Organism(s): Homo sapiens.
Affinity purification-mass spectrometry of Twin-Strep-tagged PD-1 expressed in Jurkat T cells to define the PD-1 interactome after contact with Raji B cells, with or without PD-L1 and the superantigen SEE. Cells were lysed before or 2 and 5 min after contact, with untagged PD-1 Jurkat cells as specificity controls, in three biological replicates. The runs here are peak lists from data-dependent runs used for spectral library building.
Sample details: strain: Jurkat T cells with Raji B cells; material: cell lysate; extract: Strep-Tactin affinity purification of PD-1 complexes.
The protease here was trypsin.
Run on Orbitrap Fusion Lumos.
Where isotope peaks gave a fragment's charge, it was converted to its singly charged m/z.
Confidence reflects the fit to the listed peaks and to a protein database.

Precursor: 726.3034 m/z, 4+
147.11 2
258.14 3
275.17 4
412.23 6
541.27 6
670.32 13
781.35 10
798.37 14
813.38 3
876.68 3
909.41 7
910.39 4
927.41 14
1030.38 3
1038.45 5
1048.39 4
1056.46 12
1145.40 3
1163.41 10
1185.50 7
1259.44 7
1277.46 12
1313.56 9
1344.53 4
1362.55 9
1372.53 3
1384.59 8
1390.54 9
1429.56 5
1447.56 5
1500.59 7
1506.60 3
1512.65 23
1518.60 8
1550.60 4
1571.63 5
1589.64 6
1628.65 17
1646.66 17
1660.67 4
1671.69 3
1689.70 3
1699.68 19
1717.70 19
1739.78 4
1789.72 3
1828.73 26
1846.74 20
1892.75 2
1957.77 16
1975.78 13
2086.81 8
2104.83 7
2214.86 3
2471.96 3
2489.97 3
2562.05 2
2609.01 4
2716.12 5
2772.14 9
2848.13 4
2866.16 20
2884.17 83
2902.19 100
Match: EGPGPEDTVQDNLGAAGAEEEQEEHQK with a calcium ion in place of two protons (+37.947 Da); the site is not settled, probability 0.90
Protein match: Lymphocyte-specific protein 1 (LSP1, P33241)
Location: 143-169
Organism: Homo sapiens
Neutral mass: 2901.184 Da
Fragment assignments: {"y1": 147.11, "y2": 275.17, "y3": 412.23, "y4": 541.27, "y5": 670.32, "y6": 798.37, "y7": 927.41, "y8": 1056.46, "y9": 1185.50, "y11": 1313.56, "y12": 1384.59, "y14": 1512.65, "y15 2+": 813.38, "y16": 1739.78, "y23": 2562.05, "y25": 2716.12, "b10": 1048.39, "b11": 1163.41, "b12": 1277.46, "b13": 1390.54, "b14": 1447.56, "b15": 1518.60, "b16": 1589.64, "b17": 1646.66, "b18": 1717.70, "b19": 1846.74, "b20": 1975.78, "b21": 2104.83, "y2-NH3": 258.14, "y6-NH3": 781.35, "y7-H2O": 909.41, "y7-NH3": 910.39, "y8-H2O": 1038.45, "b10-H2O": 1030.38, "b11-H2O": 1145.40, "b12-H2O": 1259.44, "b13-H2O": 1372.53, "b14-H2O": 1429.56, "b15-H2O": 1500.59, "b16-H2O": 1571.63, "b17-H2O": 1628.65, "b18-H2O": 1699.68, "b19-H2O": 1828.73, "b20-H2O": 1957.77, "b21-H2O": 2086.81, "b22-H2O": 2214.86, "a13": 1362.55, "a18": 1689.70, "precursor": 2902.19}